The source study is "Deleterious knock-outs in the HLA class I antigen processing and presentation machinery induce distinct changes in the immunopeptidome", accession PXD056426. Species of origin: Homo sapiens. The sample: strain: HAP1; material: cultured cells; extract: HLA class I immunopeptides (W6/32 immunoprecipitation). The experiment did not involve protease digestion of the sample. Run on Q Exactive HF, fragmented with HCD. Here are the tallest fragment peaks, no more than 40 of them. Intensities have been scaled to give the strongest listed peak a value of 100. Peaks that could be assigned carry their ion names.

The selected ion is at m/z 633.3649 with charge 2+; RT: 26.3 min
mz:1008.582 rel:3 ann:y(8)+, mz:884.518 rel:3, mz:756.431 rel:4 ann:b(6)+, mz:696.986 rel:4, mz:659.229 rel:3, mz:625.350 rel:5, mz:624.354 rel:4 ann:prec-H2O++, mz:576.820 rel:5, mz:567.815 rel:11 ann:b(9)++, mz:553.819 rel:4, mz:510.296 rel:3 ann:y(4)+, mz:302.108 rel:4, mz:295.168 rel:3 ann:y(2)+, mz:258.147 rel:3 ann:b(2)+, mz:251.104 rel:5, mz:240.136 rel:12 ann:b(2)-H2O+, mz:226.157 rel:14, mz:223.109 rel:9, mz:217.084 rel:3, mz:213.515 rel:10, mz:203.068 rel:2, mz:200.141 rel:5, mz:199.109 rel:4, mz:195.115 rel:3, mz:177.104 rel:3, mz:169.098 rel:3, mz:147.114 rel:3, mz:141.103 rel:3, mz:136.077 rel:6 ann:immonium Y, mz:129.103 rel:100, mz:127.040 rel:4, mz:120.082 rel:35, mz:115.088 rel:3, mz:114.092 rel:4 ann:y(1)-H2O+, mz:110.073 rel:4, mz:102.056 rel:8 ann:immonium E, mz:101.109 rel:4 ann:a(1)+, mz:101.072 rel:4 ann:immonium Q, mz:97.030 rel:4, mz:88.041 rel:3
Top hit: KELEQKKSYL
Assignment confidence: very strong, 99%
PTMs: none; Calculated monoisotopic mass: 1264.7027 Da; Share of listed intensity explained: 22%; Bonds covered: 4 of 9; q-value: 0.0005; Source protein: Prefoldin subunit 1 (PFDN1, O60925); Location: 92-101; Taxon: Homo sapiens